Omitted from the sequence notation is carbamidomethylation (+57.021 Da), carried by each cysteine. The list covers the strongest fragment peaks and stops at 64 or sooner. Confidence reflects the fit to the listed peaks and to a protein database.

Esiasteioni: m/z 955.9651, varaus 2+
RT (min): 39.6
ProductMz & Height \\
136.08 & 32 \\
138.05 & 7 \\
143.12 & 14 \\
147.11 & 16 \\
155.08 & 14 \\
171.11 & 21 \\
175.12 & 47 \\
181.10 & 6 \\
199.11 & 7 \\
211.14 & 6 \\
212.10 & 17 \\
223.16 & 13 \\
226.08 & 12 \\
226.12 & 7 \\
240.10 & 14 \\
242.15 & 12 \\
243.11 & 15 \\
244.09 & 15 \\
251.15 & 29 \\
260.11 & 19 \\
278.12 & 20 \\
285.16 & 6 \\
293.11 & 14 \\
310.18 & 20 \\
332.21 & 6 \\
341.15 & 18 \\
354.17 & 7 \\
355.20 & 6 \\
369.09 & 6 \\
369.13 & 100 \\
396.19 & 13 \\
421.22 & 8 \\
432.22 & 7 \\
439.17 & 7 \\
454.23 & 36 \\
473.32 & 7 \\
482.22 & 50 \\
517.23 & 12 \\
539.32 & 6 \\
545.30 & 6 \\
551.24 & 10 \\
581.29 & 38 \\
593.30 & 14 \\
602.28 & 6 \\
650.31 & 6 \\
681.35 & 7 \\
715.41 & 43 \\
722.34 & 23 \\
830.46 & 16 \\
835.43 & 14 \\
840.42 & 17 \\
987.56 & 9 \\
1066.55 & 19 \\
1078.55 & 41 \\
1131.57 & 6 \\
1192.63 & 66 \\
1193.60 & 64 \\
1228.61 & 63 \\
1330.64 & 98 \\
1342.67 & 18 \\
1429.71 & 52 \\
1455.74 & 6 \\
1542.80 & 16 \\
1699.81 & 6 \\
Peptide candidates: {"ACHLVHDFTDAVIQER": "99%"}
PTMs: only the fixed ones | Elemental formula: C82H127N25O26S | Monoisotopic mass: 1909.9105 Da | Bond coverage: 9 of 15 | Protein: Cytochrome P450 4F11 (CYP4F11, Q9HBI6) | Organism: Homo sapiens | Order not fixed by the main ion series: A1-C2, H6-D7, F8-D10, A11-V12, Q14-E15
Ions assigned: 143.12 internal-AV-CO, 171.11 internal-AV, 175.12 y1, 223.16 internal-HL-CO, 242.15 internal-IQ, 251.15 internal-HL, 369.13 b3, 432.22 y3, 454.23 a4, 482.22 b4, 545.30 y4, 581.29 b5, 715.41 y6, 840.42 y14^2, 1078.55 y9, 1330.64 y11, 1429.71 y12, 1542.80 y13

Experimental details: Species: Homo sapiens. Experimental condition: strain: VM-CUB-1; material: cultured cells; genotype: empty vector control; health: urothelial carcinoma; medium: DMEM GlutaMAX with 10% fetal calf serum. enzyme=trypsin. Spectra were acquired by HCD fragmentation; the instrument was Q Exactive.